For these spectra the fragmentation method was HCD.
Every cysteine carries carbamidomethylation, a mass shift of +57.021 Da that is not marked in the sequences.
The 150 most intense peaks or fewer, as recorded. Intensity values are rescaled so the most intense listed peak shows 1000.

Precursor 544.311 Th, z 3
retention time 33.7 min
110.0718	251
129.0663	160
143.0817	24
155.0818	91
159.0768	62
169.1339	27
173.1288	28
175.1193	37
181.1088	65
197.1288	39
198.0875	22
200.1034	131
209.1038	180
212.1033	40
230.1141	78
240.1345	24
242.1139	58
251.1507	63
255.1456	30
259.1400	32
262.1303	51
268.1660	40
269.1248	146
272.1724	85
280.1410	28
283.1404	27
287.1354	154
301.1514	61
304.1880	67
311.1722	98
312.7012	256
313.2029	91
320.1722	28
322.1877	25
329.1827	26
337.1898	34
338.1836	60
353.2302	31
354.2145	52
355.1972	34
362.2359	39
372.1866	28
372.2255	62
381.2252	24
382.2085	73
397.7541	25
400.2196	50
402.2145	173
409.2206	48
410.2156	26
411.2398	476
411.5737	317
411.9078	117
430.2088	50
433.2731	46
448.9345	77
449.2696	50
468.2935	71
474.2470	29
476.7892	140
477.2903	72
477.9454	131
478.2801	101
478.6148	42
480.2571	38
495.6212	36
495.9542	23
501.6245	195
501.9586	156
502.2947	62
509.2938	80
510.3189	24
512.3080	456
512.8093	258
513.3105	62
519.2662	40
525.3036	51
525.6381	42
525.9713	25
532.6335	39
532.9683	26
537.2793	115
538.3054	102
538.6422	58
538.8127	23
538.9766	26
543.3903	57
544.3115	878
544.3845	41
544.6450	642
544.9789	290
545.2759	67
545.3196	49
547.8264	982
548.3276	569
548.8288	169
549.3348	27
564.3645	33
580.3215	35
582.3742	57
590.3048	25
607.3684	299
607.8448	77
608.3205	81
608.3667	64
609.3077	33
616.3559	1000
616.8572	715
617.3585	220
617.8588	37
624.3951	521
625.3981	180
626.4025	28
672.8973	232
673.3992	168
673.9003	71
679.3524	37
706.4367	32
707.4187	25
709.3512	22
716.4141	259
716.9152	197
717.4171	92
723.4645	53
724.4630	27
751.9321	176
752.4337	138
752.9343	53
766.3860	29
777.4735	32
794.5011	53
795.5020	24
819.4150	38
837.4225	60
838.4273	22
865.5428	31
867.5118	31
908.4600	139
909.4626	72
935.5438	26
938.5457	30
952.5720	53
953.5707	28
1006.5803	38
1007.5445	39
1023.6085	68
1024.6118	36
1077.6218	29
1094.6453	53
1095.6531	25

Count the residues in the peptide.
Number of residues: 17.

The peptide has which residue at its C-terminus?
Arginine (R)

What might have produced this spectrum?
GAASLHAASAAVPVRPR 0.99

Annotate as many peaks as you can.
H immonium (110.07), b2+ (129.07), int(AA) (143.08), int(AS) (159.08), int(VP-CO) (169.13), y1+ (175.12), int(HA-CO) (181.11), int(VP) (197.13), b3+ (200.10), int(HA) (209.10), int(AAS-H2O) (212.10), int(AAS) (230.11), int(LH) (251.15), y2-NH3+ (255.15), a4+ (259.14), int(AVP) (268.17), b4-H2O+ (269.12), y2+ (272.17), int(HAA) (280.14), b4+ (287.14), int(AASA) (301.15), y5-NH3++ (304.19), y5++ (312.70), y5++ isotope (313.20), int(SLH-H2O) (320.17), int(LHA) (322.19), int(SAAV) (329.18), int(SLH) (338.18), int(PVR) (353.23), y6++ (362.24), a5+ (372.23), b5-H2O+ (382.21), y7++ (397.75), b5+ (400.22), int(ASLH) (409.22), y8++ (433.27), y9++ (476.79), y9++ isotope (477.29), y14+++ (477.95), y14+++ isotope (478.28), y14+++ 2nd isotope (478.61), y15+++ (501.62), y15+++ isotope (501.96), y15+++ 2nd isotope (502.29), y4-NH3+ (510.32), y10++ (512.31), y10++ isotope (512.81), y10++ 2nd isotope (513.31), b6-H2O+ (519.27), y16+++ (525.30), y16+++ isotope (525.64), y16+++ 2nd isotope (525.97), b6+ (537.28), p-H2O+++ (538.31), p-H2O+++ isotope (538.64), p-H2O+++ 2nd isotope (538.98), p+++ (544.31), p+++ isotope (544.65), p+++ 2nd isotope (544.98), y11++ (547.83), y11++ isotope (548.33), y11++ 2nd isotope (548.83), y11++ 3rd isotope (549.33), a7+ (580.32), b7-H2O+ (590.30), y5-NH3+ (607.37), y12-NH3++ (607.84), b7+ (608.32), y5-NH3+ isotope (608.37), y12++ (616.36), y12++ isotope (616.86), y12++ 2nd isotope (617.36), y12++ 3rd isotope (617.86), y5+ (624.40), y5+ isotope (625.40), y5+ 2nd isotope (626.40), y13++ (672.90), y13++ isotope (673.40), y13++ 2nd isotope (673.90), b8+ (679.35), y6-NH3+ (706.44), y14++ (716.41), y14++ isotope (716.92), y14++ 2nd isotope (717.42), y6+ (723.46), y6+ isotope (724.46), y15++ (751.93), y15++ isotope (752.43), y15++ 2nd isotope (752.93), b9+ (766.39), y7-NH3+ (777.47), y7+ (794.50), y7+ isotope (795.50), b10-H2O+ (819.42), b10+ (837.42), b10+ isotope (838.43), y8+ (865.54), b11+ (908.46), b11+ isotope (909.46), y9-NH3+ (935.54), y9+ (952.57), y9+ isotope (953.57), y10-NH3+ (1006.58), y10+ (1023.61), y10+ isotope (1024.61), y11-NH3+ (1077.62), y11+ (1094.65), y11+ isotope (1095.65)